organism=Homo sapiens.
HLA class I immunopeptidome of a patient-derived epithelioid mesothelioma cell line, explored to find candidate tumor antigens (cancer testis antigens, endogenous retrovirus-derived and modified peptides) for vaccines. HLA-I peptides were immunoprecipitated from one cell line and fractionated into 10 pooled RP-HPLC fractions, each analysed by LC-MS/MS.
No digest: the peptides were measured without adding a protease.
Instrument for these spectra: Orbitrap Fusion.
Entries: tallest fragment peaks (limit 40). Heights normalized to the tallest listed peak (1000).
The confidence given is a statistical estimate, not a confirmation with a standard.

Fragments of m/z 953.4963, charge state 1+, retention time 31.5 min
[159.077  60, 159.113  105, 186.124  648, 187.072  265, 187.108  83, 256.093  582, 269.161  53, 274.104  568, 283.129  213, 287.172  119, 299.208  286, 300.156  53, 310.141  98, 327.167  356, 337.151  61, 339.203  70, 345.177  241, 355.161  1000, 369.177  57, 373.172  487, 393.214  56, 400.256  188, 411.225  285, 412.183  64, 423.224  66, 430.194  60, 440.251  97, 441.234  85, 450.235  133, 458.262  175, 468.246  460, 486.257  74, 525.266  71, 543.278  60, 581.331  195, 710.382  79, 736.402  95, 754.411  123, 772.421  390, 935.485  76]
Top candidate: GESVIGKTY 99%
PTMs: none; Error: +2.6 ppm; Bond coverage: 7 of 8; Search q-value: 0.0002; Neutral mass: 952.489 Da
Annotation:
[159.077  60 a2, 159.113  105 int(SV-28), 186.124  648 int(GK), 187.072  265 b2, 187.108  83 int(SV), 256.093  582 ?, 269.161  53 int(GKT-18), 274.104  568 b3, 283.129  213 y2, 287.172  119 int(GKT), 299.208  286 int(IGK), 300.156  53 ?, 310.141  98 ?, 327.167  356 ?, 337.151  61 ?, 339.203  70 ?, 345.177  241 a4, 355.161  1000 b4-18, 369.177  57 ?, 373.172  487 b4, 393.214  56 y3-18, 400.256  188 int(IGKT), 411.225  285 y3, 412.183  64 ?, 423.224  66 ?, 430.194  60 ?, 440.251  97 ?, 441.234  85 ?, 450.235  133 y4-18, 458.262  175 a5, 468.246  460 y4, 486.257  74 b5, 525.266  71 b6-18, 543.278  60 b6, 581.331  195 y5, 710.382  79 ?, 736.402  95 ?, 754.411  123 b8-18, 772.421  390 b8, 935.485  76 p-18]